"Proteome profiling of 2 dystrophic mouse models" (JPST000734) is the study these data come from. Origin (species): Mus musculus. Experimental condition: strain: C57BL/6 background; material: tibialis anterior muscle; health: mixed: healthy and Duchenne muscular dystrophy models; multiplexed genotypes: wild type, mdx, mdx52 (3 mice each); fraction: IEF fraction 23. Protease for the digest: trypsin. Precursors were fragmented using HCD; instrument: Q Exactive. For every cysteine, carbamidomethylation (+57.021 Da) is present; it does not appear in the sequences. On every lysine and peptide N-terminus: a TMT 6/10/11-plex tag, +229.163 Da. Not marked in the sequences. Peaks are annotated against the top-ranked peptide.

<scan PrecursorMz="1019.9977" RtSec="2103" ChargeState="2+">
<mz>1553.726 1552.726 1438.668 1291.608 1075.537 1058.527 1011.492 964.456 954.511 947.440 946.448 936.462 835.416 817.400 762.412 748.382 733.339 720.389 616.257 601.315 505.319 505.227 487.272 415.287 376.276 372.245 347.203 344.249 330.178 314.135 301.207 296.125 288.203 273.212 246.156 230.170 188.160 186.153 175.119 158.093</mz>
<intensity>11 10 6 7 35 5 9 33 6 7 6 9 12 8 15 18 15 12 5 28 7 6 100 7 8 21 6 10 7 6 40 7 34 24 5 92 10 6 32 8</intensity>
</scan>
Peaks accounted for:
175.119 y1 +R
246.156 y2 +A
347.203 y3 +T
762.412 y8
1075.537 y11 +PSE
1291.608 y13 +SE
1552.726 y15 +NF
301.207 b1 +A
372.245 b2 +A
487.272 b3 +D
601.315 b4 +N
748.382 b5 +F
835.416 b6 +S
964.456 b7 +E
158.093 y1-NH3
330.178 y3-NH3
817.400 b6-H2O
946.448 b7-H2O
947.440 b7-NH3
273.212 a1
344.249 a2
720.389 a5
936.462 a7
1011.492 parent-NH3 2+
296.125 int SEP-H2O
314.135 int SEP
230.170 intact tag
1553.726 y15 isotope
Top candidate: AADNFSEPSESSGAITAR (confidence 0.99)
PTMs: only the fixed ones
Calculated monoisotopic mass: 2037.9806 Da
Matched intensity: 84%
Backbone bonds with an ion: 11 of 17
Source protein: Titin (Ttn, A2ASS6)
Observed mass: 2037.981 Da
Cleavage: one end was not made by the enzyme